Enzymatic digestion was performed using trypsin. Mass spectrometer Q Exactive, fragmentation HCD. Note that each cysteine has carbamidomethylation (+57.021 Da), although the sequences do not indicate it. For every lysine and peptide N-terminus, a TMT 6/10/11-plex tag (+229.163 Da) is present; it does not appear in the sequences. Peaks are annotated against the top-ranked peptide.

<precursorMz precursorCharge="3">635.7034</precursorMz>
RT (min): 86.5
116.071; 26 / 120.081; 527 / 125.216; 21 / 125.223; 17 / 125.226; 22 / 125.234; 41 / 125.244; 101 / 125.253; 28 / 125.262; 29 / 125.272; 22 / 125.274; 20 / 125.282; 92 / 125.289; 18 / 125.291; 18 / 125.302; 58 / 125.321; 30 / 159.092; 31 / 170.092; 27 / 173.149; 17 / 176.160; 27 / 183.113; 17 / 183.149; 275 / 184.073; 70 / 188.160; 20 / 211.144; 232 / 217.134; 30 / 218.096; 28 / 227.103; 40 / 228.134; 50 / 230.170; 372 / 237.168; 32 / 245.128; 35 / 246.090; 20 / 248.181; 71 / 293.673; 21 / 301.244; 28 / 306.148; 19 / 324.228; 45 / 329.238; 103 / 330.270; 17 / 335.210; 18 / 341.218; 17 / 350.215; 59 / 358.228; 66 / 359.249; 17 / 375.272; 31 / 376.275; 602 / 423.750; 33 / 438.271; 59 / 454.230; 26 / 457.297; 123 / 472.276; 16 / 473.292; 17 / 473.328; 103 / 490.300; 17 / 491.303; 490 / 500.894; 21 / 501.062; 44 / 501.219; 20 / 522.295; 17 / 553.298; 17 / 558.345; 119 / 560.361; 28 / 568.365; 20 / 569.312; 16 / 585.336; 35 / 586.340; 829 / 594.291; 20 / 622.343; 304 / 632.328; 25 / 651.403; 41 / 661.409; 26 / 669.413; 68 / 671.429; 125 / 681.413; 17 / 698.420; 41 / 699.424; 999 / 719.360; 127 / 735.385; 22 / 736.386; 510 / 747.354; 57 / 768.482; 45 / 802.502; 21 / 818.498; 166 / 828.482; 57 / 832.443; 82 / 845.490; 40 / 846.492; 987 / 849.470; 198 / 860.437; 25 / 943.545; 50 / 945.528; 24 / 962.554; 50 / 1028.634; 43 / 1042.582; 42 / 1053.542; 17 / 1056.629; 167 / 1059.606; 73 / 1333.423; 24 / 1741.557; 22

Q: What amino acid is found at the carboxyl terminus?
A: Lysine [K].

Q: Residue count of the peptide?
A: 12 residues long.

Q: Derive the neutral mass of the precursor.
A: Using (m/z − 1.00728) × 3, the mass is 1904.088 Da.

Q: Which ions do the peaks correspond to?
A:
y1 376.275
y2 491.303
y3 622.343
y4 736.386
y5 849.470
y6 962.554
y7 1059.606
b1 329.238
b2 457.297
b3 586.340
b4 699.424
b5 846.492
b6 943.545
b7 1056.629
y1-NH3 359.249
y2-H2O 473.292
y4-NH3 719.360
y5-NH3 832.443
y6-NH3 945.528
y7-NH3 1042.582
b3-NH3 569.312
b4-H2O 681.413
b5-H2O 828.482
a1 301.244
a3 558.345
a4 671.429
a5 818.498
a7 1028.634
internal PL-CO 183.149
internal PL 211.144
internal FP-CO 217.134
internal NM-CO 218.096
internal LN 228.134
internal FP 245.128
internal NM 246.090
internal PLL 324.228
internal LLN 341.218
internal PLLN 438.271
Imm-F 120.081
tag ion 230.170

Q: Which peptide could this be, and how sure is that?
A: VQELFPLLNMDK [confident, 99%]